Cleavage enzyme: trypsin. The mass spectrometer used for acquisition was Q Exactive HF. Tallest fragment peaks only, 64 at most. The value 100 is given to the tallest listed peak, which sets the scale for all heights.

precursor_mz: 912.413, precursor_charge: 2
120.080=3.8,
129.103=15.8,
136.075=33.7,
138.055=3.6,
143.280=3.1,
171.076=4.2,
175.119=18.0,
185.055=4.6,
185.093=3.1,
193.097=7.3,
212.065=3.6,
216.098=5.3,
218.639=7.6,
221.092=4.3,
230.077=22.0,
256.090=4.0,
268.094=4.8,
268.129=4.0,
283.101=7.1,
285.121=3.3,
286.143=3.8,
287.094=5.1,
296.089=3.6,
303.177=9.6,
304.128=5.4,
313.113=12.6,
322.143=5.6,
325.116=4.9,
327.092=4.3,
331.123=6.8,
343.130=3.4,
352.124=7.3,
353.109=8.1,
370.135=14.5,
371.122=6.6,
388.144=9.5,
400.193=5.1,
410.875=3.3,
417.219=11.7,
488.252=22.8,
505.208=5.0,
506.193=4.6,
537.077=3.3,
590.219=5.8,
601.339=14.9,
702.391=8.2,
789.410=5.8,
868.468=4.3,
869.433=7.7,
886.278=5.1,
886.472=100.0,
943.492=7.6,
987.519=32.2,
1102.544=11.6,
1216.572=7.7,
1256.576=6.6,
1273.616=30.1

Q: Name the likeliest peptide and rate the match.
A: DNTGYGNDTPSTLANGAR 99%

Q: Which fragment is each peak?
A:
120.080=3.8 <unknown>,
129.103=15.8 <unknown>,
136.075=33.7 <imm. Y>,
138.055=3.6 <unknown>,
143.280=3.1 <unknown>,
171.076=4.2 <unknown>,
175.119=18.0 <y1+>,
185.055=4.6 <unknown>,
185.093=3.1 <internal-PS>,
193.097=7.3 <internal-GY-CO>,
212.065=3.6 <b2-H2O+>,
216.098=5.3 <internal-NT>,
218.639=7.6 <unknown>,
221.092=4.3 <internal-GY>,
230.077=22.0 <b2+>,
256.090=4.0 <unknown>,
268.094=4.8 <unknown>,
268.129=4.0 <unknown>,
283.101=7.1 <unknown>,
285.121=3.3 <unknown>,
286.143=3.8 <unknown>,
287.094=5.1 <unknown>,
296.089=3.6 <unknown>,
303.177=9.6 <y3+>,
304.128=5.4 <unknown>,
313.113=12.6 <b3-H2O+>,
322.143=5.6 <unknown>,
325.116=4.9 <unknown>,
327.092=4.3 <unknown>,
331.123=6.8 <b3+>,
343.130=3.4 <unknown>,
352.124=7.3 <unknown>,
353.109=8.1 <unknown>,
370.135=14.5 <b4-H2O+>,
371.122=6.6 <b4-NH3+>,
388.144=9.5 <b4+>,
400.193=5.1 <y4-NH3+>,
410.875=3.3 <unknown>,
417.219=11.7 <y4+>,
488.252=22.8 <y5+>,
505.208=5.0 <unknown>,
506.193=4.6 <unknown>,
537.077=3.3 <unknown>,
590.219=5.8 <b6-H2O+>,
601.339=14.9 <y6+>,
702.391=8.2 <y7+>,
789.410=5.8 <y8+>,
868.468=4.3 <y9-H2O+>,
869.433=7.7 <y9-NH3+>,
886.278=5.1 <unknown>,
886.472=100.0 <y9+>,
943.492=7.6 <unknown>,
987.519=32.2 <y10+>,
1102.544=11.6 <y11+>,
1216.572=7.7 <y12+>,
1256.576=6.6 <y13-NH3+>,
1273.616=30.1 <y13+>

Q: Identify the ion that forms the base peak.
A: The peak at m/z 886.472 belongs to y9+, i.e. the last 9 residues (PSTLANGAR), charge 1+.

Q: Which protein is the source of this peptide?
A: Uncharacterized protein (ALT_0100, A0AAN4PAF7, Aspergillus lentulus), residues 294 to 311 (other genes whose proteins hold it: 1).

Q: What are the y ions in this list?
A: y1, y3, y4, y5, y6, y7, y8, y9, y10, y11, y12 and y13.